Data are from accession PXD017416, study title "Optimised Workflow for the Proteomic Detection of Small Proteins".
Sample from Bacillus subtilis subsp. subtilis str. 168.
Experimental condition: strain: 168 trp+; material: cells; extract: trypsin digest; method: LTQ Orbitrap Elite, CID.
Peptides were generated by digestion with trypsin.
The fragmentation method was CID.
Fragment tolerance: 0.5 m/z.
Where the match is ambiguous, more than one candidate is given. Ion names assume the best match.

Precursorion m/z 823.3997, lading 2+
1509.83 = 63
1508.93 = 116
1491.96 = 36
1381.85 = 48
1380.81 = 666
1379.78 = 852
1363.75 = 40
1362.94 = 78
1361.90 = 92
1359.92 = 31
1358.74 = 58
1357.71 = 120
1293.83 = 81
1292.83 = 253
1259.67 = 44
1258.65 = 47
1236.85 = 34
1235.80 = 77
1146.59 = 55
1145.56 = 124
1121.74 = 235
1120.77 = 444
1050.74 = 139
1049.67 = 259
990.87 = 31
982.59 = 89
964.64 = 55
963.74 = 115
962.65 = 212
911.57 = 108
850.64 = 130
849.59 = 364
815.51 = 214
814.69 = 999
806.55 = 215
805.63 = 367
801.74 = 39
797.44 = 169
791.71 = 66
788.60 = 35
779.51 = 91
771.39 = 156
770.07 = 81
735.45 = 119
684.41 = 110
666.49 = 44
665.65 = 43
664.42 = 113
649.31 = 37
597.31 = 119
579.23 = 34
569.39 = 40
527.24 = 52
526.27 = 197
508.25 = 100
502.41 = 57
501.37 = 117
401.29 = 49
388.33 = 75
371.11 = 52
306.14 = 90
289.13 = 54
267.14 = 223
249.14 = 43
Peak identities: 289.13 y2; 388.33 y3; 501.37 y4; 664.42 y5; 735.45 y6; 849.59 y7; 962.65 y8; 1049.67 y9; 1120.77 y10; 1235.80 y11; 1292.83 y12; 1379.78 y13; 1508.93 y14; 267.14 b2; 526.27 b5; 597.31 b6; 684.41 b7; 797.44 b8; 911.57 b9; 982.59 b10; 1145.56 b11; 1258.65 b12; 1357.71 b13; 249.14 b2-H2O; 508.25 b5-H2O; 579.23 b6-H2O; 779.51 b8-H2O; 569.39 a6; 814.69 prec-H2O^2+; 527.24 b5 isotope; 850.64 y7 isotope; 963.74 y8 isotope; 1050.74 y9 isotope; 1121.74 y10 isotope; 1146.59 b11 isotope; 1236.85 y11 isotope; 1259.67 b12 isotope; 1293.83 y12 isotope; 1358.74 b13 isotope; 1380.81 y13 isotope; 1509.83 y14 isotope
Proposed sequence: HESGDASINAYLVNR 99%
Chemical formula: C69H108N22O25
Calculated mass: 1644.7856 Da
Error: -0.5 ppm
Share of listed intensity explained: 79%
Bonds covered: 13 of 14
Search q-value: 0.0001
Source protein: Surfactin synthase subunit 3 (srfAC, Q08787)
Residues: 896-910
Protein's organism: Bacillus subtilis
Observed mass: 1644.785 Da
Residues the ladder does not order: N14-R15